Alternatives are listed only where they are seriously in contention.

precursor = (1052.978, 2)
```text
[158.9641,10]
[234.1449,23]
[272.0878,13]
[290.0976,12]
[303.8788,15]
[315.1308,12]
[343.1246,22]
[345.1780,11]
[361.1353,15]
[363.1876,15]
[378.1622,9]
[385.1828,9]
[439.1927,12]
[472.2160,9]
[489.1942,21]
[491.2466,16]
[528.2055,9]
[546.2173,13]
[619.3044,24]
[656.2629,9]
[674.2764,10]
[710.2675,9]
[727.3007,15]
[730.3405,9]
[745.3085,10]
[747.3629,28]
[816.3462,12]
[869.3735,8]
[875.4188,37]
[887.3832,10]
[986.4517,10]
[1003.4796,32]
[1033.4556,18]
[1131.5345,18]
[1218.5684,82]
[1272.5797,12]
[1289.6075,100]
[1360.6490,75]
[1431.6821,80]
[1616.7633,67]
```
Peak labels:
y2	234.1449
b3-H2O	272.0878
b3	290.0976
b4-H2O	343.1246
y3-H2O	345.1780
b4	361.1353
y3	363.1876
internal QQQ	385.1828
internal SQQQ	472.2160
b5	489.1942
y4	491.2466
b6-H2O	528.2055
b6	546.2173
y5	619.3044
b7-H2O	656.2629
b7	674.2764
b8-H2O	727.3007
y6-NH3	730.3405
b8	745.3085
y6	747.3629
b9	816.3462
b10-H2O	869.3735
y7	875.4188
b10	887.3832
y8-NH3	986.4517
y8	1003.4796
y9	1131.5345
y10	1218.5684
y11-NH3	1272.5797
y11	1289.6075
y12	1360.6490
y13	1431.6821
y15	1616.7633
Proposed sequence: SDSAQGQAAASQQQQQQESK
Reliability: firm
Modifications: none | Formula: C81H133N29O37 | Theoretical neutral mass: 2103.9417 Da | Matched intensity: 91% | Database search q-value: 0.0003 | Protein: ABC uptake transporter, substrate-binding protein (NVIE_024150, A0A060HND3) | Species: Nitrososphaera viennensis

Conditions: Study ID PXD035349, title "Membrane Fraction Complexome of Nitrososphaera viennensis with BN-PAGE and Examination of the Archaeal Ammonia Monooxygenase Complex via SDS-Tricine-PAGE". The sample is from Nitrososphaera viennensis EN76. Recorded for this sample: strain: EN76; material: membrane fraction; medium: freshwater medium with ammonium chloride and pyruvate; setting: continuous bioreactor culture; extract: n-dodecyl-beta-D-maltoside solubilised membrane proteins, gel bands. The digestion used trypsin. The peptides were measured on Q Exactive HF. The software merged each recognised isotope cluster into one peak at charge 1.